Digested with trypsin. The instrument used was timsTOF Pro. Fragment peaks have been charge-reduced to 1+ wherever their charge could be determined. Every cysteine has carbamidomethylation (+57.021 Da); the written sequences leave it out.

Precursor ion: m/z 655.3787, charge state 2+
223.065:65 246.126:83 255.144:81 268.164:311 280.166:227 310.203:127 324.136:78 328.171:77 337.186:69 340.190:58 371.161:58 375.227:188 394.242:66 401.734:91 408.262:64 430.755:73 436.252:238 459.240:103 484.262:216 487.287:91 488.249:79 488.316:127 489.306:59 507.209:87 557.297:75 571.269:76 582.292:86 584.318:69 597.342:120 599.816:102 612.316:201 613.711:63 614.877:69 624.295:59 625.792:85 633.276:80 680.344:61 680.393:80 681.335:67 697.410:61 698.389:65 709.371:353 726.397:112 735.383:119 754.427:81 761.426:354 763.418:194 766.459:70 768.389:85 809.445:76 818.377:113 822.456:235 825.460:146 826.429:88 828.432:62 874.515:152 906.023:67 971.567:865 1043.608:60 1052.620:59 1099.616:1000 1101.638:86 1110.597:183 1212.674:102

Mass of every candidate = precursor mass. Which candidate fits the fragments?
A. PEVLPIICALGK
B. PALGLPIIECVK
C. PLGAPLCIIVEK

C

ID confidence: 99%
Fragment ions:
375.227,y3 +VEK
488.316,y4 +I
761.426,y6 +CI
874.515,y7 +L
971.567,y8 +P
1099.616,y10 +GA
268.164,b3 +PLG
436.252,b5 +AP
709.371,b7 +LC
822.456,b8 +I
408.262,a5
484.262,int PLCI
597.342,int PLCII